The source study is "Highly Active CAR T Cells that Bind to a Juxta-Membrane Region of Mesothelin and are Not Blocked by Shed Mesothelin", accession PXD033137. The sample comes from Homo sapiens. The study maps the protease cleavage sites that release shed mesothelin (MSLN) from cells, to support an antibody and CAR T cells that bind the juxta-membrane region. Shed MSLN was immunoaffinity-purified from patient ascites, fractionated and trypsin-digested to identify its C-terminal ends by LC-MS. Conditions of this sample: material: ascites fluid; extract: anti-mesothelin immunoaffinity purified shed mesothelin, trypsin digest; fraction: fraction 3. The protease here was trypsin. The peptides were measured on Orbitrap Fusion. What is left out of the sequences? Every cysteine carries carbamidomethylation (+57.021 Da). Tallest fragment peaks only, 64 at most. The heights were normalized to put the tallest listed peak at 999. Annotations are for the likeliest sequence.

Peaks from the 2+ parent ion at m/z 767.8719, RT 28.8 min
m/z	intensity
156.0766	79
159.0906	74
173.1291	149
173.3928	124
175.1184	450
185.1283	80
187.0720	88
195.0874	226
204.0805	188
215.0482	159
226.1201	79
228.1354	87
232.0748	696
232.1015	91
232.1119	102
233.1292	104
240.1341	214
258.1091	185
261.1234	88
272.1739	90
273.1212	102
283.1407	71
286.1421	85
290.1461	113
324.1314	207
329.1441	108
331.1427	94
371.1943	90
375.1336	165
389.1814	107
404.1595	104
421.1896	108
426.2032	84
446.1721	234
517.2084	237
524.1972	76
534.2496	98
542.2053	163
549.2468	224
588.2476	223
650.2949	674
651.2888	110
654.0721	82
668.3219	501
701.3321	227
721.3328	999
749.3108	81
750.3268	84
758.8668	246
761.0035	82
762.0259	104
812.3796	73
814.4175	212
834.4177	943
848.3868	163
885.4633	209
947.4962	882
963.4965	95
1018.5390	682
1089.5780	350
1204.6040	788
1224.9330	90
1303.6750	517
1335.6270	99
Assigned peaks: 175.1184 [y1 +R], 290.1461 [y2 +D], 421.1896 [y3 +M], 549.2468 [y4 +Q], 650.2949 [y5 +T], 721.3328 [y6 +A], 834.4177 [y7 +L], 947.4962 [y8 +L], 1018.5390 [y9 +A], 1089.5780 [y10 +A], 1204.6040 [y11 +D], 1303.6750 [y12 +V], 232.0748 [b2 +AC], 331.1427 [b3 +V], 446.1721 [b4 +D], 517.2084 [b5 +A], 588.2476 [b6 +A], 701.3321 [b7 +L], 814.4175 [b8 +L], 885.4633 [b9 +A], 273.1212 [y2-NH3], 404.1595 [y3-NH3], 204.0805 [a2], 758.8668 [p-H2O++], 185.1283 [AL internal], 187.0720 [DA internal], 258.1091 [DAA internal], 286.1421 [VDA internal], 371.1943 [DAAL internal], 375.1336 [CVD internal]
Top hit: ACVDAALLATQMDR [99%]
PTMs: only the fixed ones | Molecular formula: C62H107N19O22S2 | Theoretical neutral mass: 1533.7279 Da | Error: +0.8 ppm | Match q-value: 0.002 | From protein: Mesothelin (MSLN, Q13421) | Protein positions: 325-338 | Neutral mass: 1533.729 Da